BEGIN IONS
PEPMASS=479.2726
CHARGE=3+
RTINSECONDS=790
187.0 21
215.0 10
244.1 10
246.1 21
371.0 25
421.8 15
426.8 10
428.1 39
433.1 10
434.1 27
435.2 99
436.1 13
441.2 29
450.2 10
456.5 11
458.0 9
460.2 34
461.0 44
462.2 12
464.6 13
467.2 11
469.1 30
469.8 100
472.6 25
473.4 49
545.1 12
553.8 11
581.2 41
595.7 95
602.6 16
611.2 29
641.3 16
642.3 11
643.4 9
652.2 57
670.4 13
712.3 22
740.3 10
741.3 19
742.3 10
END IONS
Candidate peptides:
#1 TIDRLAGKPTHIN (99%)
PTMs: none | Molecular formula: C62H106N20O19 | Calculated monoisotopic mass: 1434.7943 Da | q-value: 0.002 | Protein match: Immunoglobulin alpha-2 heavy chain (P0DOX2) | Location: 430-442 | Species: Homo sapiens | Neutral mass: 1434.796 Da | Specificity: one end was not made by the enzyme
Annotation: {"b2": 215.0, "y2": 246.1, "b8 2+": 428.1, "b4-NH3": 469.1, "parent-H2O 3+": 473.4, "y10 2+": 553.8, "y5": 581.2, "b11 2+": 595.7, "y11 2+": 611.2, "b12 2+": 652.2, "b6": 670.4}

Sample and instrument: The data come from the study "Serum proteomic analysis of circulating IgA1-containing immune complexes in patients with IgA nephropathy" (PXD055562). Source species: Homo sapiens. Proteolysis: trypsin. MS used: LTQ Orbitrap Velos. Fragment masses are of low resolution, good to about 0.5 m/z.